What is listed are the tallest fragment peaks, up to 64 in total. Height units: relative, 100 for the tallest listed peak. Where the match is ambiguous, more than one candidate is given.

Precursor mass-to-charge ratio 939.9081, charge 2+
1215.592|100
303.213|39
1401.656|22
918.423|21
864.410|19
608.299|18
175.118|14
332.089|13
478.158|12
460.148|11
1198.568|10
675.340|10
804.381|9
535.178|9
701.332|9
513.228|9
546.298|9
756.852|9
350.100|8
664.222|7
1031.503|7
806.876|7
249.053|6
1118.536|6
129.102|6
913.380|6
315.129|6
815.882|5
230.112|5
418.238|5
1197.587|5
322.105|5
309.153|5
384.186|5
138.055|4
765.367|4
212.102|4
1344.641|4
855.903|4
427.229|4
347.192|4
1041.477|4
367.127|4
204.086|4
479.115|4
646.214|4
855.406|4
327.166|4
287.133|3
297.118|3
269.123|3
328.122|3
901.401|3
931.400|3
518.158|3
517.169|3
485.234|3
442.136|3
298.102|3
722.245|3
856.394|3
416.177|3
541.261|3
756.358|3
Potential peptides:
  C(+47.98)PTQGEPSLNEEQDKR (prob. 0.90)
Modified residues: trioxidation on C1
Error: -2.4 ppm
Explained intensity: 90%
Cleavages seen: 15 of 15
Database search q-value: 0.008
Precursor neutral mass: 1877.802 Da
Peak annotations: y1 175.118, int. TQ-H2O 212.102, int. TQ 230.112, b2 249.053, int. TQG-H2O 269.123, int. TQG 287.133, int. QGE-H2O 297.118, y2 303.213, int. PTQ-H2O 309.153, int. QGE 315.129, a3 322.105, int. PTQ 327.166, b3-H2O 332.089, b3 350.100, int. PTQG 384.186, int. TQGE 416.177, y3 418.238, b4-H2O 460.148, b4 478.158, int. PTQGE 513.228, b5-H2O 517.169, b5-NH3 518.158, b5 535.178, int. PSLNE 541.261, y4 546.298, y10²⁺ 608.299, b6-H2O 646.214, b6 664.222, y5 675.340, y12²⁺ 701.332, y13-H2O²⁺ 756.358, y13-NH3²⁺ 756.852, y13²⁺ 765.367, y6 804.381, y14-H2O²⁺ 806.876, y14²⁺ 815.882, y15-H2O²⁺ 855.406, y15-NH3²⁺ 855.903, y15²⁺ 864.410, y7-NH3 901.401, y7 918.423, precursor-NH3²⁺ 931.400, y8 1031.503, y9 1118.536, y10-H2O 1197.587, y10-NH3 1198.568, y10 1215.592, y11 1344.641, y12 1401.656

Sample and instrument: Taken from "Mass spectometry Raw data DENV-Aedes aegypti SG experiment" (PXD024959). The study's record names Aedes aegypti and Dengue virus. The digest was prepared with trypsin.